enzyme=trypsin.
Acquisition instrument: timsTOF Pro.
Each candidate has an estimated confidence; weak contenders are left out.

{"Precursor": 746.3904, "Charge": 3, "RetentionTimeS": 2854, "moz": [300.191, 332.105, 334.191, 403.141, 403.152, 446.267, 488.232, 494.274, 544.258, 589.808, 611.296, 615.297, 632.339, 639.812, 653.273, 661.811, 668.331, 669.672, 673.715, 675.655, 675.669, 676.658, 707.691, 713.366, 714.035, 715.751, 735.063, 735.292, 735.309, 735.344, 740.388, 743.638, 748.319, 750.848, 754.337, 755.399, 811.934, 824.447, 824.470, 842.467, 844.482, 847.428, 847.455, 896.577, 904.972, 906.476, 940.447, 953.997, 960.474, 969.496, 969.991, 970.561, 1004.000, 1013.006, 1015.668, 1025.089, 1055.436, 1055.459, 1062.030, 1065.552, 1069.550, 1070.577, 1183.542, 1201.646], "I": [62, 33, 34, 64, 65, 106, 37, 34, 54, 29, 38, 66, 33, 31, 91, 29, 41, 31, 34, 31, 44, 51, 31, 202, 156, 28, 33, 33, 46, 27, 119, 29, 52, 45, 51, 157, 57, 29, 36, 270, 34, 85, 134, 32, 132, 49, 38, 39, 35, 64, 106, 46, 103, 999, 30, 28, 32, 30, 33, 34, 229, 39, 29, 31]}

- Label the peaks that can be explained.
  {"1013.006": "y18^2", "842.467": "y7", "1069.550": "y19^2", "713.366": "y19^3", "755.399": "y13^2", "847.455": "y15^2", "904.972": "y16^2", "740.388": "precursor-H2O^3", "446.267": "y3", "969.991": "y17^2 isotope", "1004.000": "y18-H2O^2", "847.428": "b8-H2O", "615.297": "b6", "403.141": "internal SEDA", "969.496": "y17^2", "300.191": "b3", "811.934": "y14^2", "544.258": "b5", "970.561": "y8", "824.470": "y7-H2O", "960.474": "y17-H2O^2", "332.105": "internal SED", "632.339": "y5"}

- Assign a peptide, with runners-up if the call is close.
  VLSEDAIHTATEKPLGELWK
Estimated confidence: 0.99